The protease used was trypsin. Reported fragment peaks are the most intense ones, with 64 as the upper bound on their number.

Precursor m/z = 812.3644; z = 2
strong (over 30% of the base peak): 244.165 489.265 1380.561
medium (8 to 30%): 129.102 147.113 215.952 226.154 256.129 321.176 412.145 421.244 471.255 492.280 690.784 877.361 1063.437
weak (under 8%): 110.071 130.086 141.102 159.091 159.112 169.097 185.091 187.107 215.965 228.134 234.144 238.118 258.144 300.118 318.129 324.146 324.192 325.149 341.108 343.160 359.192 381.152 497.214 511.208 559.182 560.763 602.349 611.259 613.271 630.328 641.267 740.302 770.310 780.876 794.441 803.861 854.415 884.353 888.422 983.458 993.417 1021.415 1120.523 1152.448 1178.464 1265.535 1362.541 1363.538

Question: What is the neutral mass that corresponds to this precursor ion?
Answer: Neutral mass = 2 × (m/z − 1.00728) = 1622.714 Da.

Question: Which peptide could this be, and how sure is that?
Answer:
1. TTDWHENHMLDPK	confident

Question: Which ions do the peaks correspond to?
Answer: 244.17 y2 | 1380.56 b11 | 226.15 y2-H2O | 129.10 y1-H2O | 147.11 y1 | 690.78 b11^2 | 770.31 b6 | 1120.52 y9 | 1021.42 b8 | 1152.45 b9 | 983.46 y8 | 318.13 b3 | 1265.54 b10 | 854.42 y7 | 130.09 y1-NH3 | 1363.54 b11-NH3 | 497.21 internal HMLD | 613.27 a5 | 110.07 imm. H | 641.27 b5 | 560.76 y9^2 | 511.21 b8^2 | 300.12 b3-H2O | 1362.54 b11-H2O | 993.42 a8 | 159.09 imm. W | 185.09 b2-H2O | 359.19 y3 | 884.35 b7 | 381.15 internal HEN | 324.15 internal WH